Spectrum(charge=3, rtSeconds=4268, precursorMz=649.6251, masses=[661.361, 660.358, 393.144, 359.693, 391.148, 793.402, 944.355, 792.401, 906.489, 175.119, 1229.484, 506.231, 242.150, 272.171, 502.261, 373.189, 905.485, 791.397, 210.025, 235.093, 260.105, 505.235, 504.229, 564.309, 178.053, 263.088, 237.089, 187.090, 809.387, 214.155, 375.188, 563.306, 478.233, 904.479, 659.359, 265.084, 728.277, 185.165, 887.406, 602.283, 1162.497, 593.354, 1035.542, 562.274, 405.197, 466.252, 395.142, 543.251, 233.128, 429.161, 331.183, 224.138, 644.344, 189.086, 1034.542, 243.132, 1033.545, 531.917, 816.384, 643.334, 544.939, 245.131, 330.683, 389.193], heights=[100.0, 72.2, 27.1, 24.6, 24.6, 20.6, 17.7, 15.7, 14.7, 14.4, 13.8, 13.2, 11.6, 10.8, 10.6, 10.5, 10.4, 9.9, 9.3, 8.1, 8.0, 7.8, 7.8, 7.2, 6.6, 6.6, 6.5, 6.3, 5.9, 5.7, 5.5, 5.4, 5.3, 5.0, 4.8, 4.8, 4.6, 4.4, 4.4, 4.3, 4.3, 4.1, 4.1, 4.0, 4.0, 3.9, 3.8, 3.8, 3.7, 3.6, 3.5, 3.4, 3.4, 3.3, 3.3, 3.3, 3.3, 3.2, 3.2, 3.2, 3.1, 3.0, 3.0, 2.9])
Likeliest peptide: C(cam)GDRN(-nh3)AATDVADVC(cam)AGRR
Posterior probability: 0.35
Observed mass: 1945.853 Da
Peak labels: y1 (175.12) | y6^2 (359.69) | y9^2 (502.26) | b7 (728.28) | b9 (944.36) | b12 (1229.48) | y5-NH3 (602.28) | y7-NH3 (816.38)

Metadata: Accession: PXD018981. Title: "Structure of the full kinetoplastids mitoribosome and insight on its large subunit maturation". Species in the dataset: Leishmania tarentolae and Trypanosoma cruzi cruzi. For digestion, trypsin was used. Note that the data were acquired on Q Exactive with HCD fragmentation.